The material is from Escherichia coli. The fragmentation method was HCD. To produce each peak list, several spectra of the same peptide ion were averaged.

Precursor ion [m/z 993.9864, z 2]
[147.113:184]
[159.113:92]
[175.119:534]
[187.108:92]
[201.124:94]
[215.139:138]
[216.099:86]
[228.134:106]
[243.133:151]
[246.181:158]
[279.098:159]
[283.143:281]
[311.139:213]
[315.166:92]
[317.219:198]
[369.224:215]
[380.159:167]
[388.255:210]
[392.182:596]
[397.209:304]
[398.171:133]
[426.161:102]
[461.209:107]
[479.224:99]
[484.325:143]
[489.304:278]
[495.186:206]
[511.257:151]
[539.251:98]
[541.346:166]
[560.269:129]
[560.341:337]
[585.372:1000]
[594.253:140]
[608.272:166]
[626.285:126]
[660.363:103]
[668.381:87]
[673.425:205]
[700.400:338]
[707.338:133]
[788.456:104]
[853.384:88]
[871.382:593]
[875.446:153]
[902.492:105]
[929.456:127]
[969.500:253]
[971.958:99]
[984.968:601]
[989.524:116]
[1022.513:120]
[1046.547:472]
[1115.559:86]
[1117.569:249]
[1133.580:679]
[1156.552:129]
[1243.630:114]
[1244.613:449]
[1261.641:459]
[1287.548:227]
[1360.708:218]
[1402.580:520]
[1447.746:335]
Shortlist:
* LDYFSVQ[Deamidated]SGSNDIATAAVK (99%)
Modifications: deamidation on Q7 | Molecular formula: C87H135N21O32 | Bonds covered: 15 of 18 | From protein: 2-isopropylmalate synthase (leuA, P09151) | Organism: Escherichia coli | Residues whose order the peaks leave open: L1-Y3, V6-Q7
Fragment ions: 1133.580 y12, 392.182 b3, 1046.547 y11, 1244.613 y13-H2O, 560.341 y6, 489.304 y5, 388.255 y4, 673.425 y7, 317.219 y3, 147.113 y1, 380.159 YFS-H2O internal, 608.272 b5-H2O, 246.181 y2, 511.257 a4, 398.171 YFS internal, 707.338 b6-H2O, 626.285 b5, 989.524 y10, 902.492 y9, 788.456 y8, 426.161 DYF internal, 539.251 b4, 201.124 a2, 315.166 ATAA internal